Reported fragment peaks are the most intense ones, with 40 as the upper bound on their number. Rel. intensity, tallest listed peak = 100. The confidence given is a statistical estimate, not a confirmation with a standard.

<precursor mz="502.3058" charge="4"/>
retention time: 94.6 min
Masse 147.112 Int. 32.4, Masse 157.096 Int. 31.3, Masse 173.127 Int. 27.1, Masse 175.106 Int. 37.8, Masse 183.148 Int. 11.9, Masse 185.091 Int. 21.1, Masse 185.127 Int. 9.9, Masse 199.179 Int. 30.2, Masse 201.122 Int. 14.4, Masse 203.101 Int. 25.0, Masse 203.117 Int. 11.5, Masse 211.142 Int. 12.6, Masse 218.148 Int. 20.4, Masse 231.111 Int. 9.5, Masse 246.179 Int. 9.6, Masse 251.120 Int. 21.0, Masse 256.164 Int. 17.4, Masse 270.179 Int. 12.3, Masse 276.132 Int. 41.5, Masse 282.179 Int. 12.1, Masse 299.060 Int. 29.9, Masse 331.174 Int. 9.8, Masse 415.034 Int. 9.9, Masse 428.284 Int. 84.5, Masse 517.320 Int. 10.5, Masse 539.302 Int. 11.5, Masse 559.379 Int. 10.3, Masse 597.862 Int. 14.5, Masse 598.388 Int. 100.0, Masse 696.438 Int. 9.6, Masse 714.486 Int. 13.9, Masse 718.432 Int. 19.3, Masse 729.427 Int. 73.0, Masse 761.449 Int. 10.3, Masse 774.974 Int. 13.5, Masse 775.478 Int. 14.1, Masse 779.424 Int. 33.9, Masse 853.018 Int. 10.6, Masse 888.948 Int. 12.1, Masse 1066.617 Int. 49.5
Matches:
1. TTVGVLAGIKPSSVHSILVK (99%)
Molecular formula: C91H160N24O26
Mass error: +0.3 ppm
Bonds covered: 10 of 19
Measured neutral mass: 2005.194 Da
Order not fixed by the main ion series: G4-V5, A7-I9, P11-V14, S16-L18
Fragment annotation:
1066.617 y10+
175.106 a2+
147.112 y1+
203.101 b2+
185.091 b2-H2O+
718.432 y14++
256.164 int VGV
597.862 y11++
775.478 y15++ 13C
774.974 y15++
270.179 int GVL
853.018 y17++
559.379 y5+
246.179 y2+
696.438 y6+

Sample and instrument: Palaeoproteomic analysis of dental calculus from premodern commoners buried in an urban cemetery, used to identify dietary proteins and assess the accessibility of food items. Calculus from each individual was extracted separately, and EDTA and pellet fractions were analysed by LC-MS/MS alongside bone collagen stable isotope analysis. Recorded for this sample: organism: Homo sapiens; material: dental calculus (archaeological). Cleaved with trypsin. Instrument: Q Exactive Plus (fragmentation by HCD).